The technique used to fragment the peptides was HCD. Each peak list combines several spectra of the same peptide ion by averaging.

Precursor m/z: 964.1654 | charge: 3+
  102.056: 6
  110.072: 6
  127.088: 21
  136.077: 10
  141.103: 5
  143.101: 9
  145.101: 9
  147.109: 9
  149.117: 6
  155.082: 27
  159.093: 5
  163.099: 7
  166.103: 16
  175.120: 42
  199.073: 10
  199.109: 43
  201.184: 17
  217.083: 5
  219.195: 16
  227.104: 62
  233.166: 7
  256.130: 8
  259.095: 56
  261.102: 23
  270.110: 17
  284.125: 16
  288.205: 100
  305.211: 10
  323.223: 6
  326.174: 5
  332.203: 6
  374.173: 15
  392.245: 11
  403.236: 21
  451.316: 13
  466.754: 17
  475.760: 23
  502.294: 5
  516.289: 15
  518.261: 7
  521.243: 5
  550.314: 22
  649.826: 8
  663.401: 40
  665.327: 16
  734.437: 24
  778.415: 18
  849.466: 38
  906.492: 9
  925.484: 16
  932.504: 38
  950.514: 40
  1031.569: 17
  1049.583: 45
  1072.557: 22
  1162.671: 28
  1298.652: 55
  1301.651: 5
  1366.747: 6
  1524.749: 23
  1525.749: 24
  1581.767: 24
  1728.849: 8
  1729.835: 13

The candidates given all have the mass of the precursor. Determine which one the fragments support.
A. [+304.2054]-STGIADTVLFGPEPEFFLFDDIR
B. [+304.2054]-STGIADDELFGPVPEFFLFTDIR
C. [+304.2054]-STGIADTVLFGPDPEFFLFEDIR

Option A. Matched b and y ions by option: 22 for A, 9 for B and 15 for C.

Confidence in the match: 99%
Peak labels: 102.056 = E immonium; 127.088 = internal-GP-CO; 155.082 = internal-GP; 175.120 = y(1); 199.073 = internal-DT-H2O; 199.109 = internal-PE-CO; 217.083 = internal-DT; 227.104 = internal-PE; 284.125 = internal-GPE; 288.205 = y(2); 305.211 = cleaved tag; 374.173 = internal-PEF; 392.245 = b(1); 403.236 = y(3); 518.261 = y(4); 521.243 = internal-PEFF; 550.314 = b(3); 649.826 = y(10)++; 663.401 = b(4); 665.327 = y(5); 734.437 = b(5); 778.415 = y(6); 849.466 = b(6); 925.484 = y(7); 932.504 = b(7)-H2O; 950.514 = b(7); 1031.569 = b(8)-H2O; 1049.583 = b(8); 1072.557 = y(8); 1162.671 = b(9); 1298.652 = y(10); 1366.747 = b(11); 1524.749 = y(12); 1525.749 = y(12) M+1; 1581.767 = y(13); 1728.849 = y(14); 1729.835 = y(14) M+1